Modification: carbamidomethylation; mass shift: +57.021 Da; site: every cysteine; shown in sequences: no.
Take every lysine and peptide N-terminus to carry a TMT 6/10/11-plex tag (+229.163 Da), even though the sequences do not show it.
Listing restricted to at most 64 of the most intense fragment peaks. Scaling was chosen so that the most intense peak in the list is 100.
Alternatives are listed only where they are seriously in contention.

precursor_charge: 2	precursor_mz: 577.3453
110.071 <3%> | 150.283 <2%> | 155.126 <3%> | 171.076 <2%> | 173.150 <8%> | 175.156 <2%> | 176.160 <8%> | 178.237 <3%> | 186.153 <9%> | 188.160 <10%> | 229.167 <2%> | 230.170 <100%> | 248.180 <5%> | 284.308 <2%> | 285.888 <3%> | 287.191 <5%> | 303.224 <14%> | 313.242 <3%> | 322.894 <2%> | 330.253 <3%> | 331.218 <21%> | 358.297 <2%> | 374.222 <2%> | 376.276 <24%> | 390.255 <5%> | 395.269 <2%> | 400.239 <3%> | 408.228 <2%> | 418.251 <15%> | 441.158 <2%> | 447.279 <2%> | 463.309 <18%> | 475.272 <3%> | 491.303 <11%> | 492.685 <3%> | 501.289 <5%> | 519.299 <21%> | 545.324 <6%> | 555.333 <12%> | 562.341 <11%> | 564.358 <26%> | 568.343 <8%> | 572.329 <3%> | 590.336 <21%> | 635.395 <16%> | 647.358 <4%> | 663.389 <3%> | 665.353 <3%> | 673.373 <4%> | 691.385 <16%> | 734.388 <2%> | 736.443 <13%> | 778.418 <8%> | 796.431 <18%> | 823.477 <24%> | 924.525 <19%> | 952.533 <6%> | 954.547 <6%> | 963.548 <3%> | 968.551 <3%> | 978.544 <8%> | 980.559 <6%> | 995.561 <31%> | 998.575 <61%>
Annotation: 376.276 -> y1 | 463.309 -> y2 | 564.358 -> y3 | 635.395 -> y4 | 736.443 -> y5 | 823.477 -> y6 | 331.218 -> b1 | 418.251 -> b2 | 519.299 -> b3 | 590.336 -> b4 | 691.385 -> b5 | 778.418 -> b6 | 400.239 -> b2-H2O | 501.289 -> b3-H2O | 572.329 -> b4-H2O | 673.373 -> b5-H2O | 303.224 -> a1 | 390.255 -> a2 | 491.303 -> a3 | 562.341 -> a4 | 663.389 -> a5 | 568.343 -> parent-H2O(2+) | 230.170 -> tag ion
Candidate: TSTATSK (99%)
Calculated mass: 1152.6756 Da
Mass error: +0.4 ppm
Explained intensity: 58%
Bonds covered: 6 of 6
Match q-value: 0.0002
Order not shown by the fragments: none

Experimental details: The origin of the sample is Homo sapiens. Secretomes dried, processed by SP3, digested with trypsin/LysC, TMT-labelled, pooled, high-pH reversed-phase fractionated into 8 fractions; nanoLC C18 50 cm, DDA on Q Exactive Plus or Orbitrap Fusion Lumos. Conditions of this sample: material: secretome (cell culture supernatant). Enzyme: trypsin.